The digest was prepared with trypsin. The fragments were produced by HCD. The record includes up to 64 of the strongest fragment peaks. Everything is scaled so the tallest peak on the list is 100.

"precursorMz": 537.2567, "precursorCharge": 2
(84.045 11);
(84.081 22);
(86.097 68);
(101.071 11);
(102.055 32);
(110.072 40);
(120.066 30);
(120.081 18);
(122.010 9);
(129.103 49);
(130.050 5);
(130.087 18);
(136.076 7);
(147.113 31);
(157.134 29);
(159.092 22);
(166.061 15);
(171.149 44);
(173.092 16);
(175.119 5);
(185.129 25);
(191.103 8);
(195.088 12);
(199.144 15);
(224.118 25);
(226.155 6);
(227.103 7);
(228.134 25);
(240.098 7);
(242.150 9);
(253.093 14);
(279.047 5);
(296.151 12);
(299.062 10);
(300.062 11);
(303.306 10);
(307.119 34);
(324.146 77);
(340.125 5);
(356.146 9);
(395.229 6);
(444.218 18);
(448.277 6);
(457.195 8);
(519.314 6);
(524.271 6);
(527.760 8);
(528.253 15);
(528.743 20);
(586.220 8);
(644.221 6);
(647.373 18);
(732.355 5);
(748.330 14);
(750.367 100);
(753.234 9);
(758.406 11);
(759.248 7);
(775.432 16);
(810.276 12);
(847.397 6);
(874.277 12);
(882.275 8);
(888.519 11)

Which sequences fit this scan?
WHPEETFK (firm, 99%)

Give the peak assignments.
{"147.113": "y1", "395.229": "y3", "524.271": "y4", "750.367": "y6", "444.218": "y7^2+", "324.146": "b2", "129.103": "y1-H2O", "130.087": "y1-NH3", "732.355": "y6-H2O", "296.151": "a2", "528.253": "parent-H2O^2+", "528.743": "parent-NH3^2+", "356.146": "internal PEE", "457.195": "internal PEET", "84.045": "immonium E-H2O", "84.081": "immonium K-NH3", "102.055": "immonium E", "110.072": "immonium H", "120.081": "immonium F", "159.092": "immonium W"}

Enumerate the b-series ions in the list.
b2.

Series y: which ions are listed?
y1, y3, y4, y6 and y7.

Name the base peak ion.
m/z 750.367 corresponds to y6, i.e. the last 6 residues (PEETFK), charge 1+.

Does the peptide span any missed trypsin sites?
No.